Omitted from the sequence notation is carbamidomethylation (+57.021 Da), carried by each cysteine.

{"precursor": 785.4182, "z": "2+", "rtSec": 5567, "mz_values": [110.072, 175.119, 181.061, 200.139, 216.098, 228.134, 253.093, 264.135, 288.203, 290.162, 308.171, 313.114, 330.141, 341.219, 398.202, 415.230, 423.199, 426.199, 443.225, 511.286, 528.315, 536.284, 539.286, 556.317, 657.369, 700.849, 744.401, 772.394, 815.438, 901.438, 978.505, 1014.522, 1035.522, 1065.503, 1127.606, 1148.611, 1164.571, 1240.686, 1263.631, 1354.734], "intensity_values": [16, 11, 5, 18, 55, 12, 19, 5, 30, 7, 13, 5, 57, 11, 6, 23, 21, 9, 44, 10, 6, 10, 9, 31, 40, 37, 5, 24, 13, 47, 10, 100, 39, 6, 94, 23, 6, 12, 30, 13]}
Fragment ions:
  175.119 y1 +R
  657.369 y6
  772.394 y7 +D
  901.438 y8 +E
  1127.606 y10 +IL
  1240.686 y11 +I
  1354.734 y12 +N
  216.098 b2 +SQ
  330.141 b3 +N
  443.225 b4 +I
  313.114 b3-17
  426.199 b4-17
  539.286 b5-17
  415.230 a4
  200.139 int NI-28
  228.134 int NI
  341.219 int NII
Peptide candidates:
1. SQNIILEDTPQGVR | near certain
Elemental formula: C66H112N20O24; Mass error: +3.8 ppm; Backbone bonds with an ion: 7 of 13; Protein: Cysteine--tRNA ligase (cysS, Q932G0); Organism: Staphylococcus aureus; Measured neutral mass: 1568.822 Da; Order taken from the database: S1-Q2, T9-V13
Further peaks fit a co-eluting peptide: AVHDLGYAQVNDIR/2 at m/z 785.90, with y2 288.203, b3 308.171, b4 423.199, b5 536.284, y6 744.401, y7 815.438, y8 978.505, y9 1035.522, y10 1148.611, y11 1263.631

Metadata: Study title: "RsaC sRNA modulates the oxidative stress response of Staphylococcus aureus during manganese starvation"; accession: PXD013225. Taxonomy: Staphylococcus aureus. Sample details: material: cytoplasmic proteins; method: label-free nanoLC-MS/MS. Proteolysis: trypsin.